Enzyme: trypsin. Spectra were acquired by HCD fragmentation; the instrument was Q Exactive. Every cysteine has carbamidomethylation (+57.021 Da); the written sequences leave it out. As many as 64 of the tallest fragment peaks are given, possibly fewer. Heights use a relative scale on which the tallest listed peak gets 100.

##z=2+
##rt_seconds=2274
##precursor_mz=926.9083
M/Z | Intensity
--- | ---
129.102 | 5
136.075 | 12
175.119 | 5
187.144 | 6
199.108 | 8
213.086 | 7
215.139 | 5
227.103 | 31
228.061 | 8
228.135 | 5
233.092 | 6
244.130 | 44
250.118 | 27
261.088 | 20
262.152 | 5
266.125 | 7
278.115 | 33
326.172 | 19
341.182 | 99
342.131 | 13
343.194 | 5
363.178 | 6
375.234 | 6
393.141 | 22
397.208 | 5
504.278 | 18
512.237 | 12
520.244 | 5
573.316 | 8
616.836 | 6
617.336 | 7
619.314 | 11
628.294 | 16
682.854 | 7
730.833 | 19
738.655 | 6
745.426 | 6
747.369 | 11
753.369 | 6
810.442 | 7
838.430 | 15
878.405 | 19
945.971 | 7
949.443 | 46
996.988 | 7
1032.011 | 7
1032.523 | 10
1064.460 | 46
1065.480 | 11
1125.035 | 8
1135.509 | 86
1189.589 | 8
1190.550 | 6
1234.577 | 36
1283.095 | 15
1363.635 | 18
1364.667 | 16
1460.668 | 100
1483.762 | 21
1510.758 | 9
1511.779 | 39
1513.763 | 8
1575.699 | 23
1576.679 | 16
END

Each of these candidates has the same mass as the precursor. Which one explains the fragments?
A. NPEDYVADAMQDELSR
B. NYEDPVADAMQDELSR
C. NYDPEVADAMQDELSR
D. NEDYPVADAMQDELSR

Select C (NYDPEVADAMQDELSR). The counts of b and y ions that match are 11 for A, 13 for B, 17 for C and 11 for D.

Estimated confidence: near certain
Peak identities:
- imm Y, 136.075
- y1, 175.119
- int(PE-CO), 199.108
- int(DP), 213.086
- int(PE), 227.103
- a2, 250.118
- b2-NH3, 261.088
- y2, 262.152
- b2, 278.115
- int(PEV), 326.172
- int(DPE), 342.131
- y3, 375.234
- b3, 393.141
- int(PEVA), 397.208
- y4, 504.278
- int(PEVAD), 512.237
- y5, 619.314
- y13^2, 730.833
- y6, 747.369
- y7, 878.405
- y8, 949.443
- y9, 1064.460
- y10, 1135.509
- y11, 1234.577
- y12, 1363.635
- y13, 1460.668
- y14, 1575.699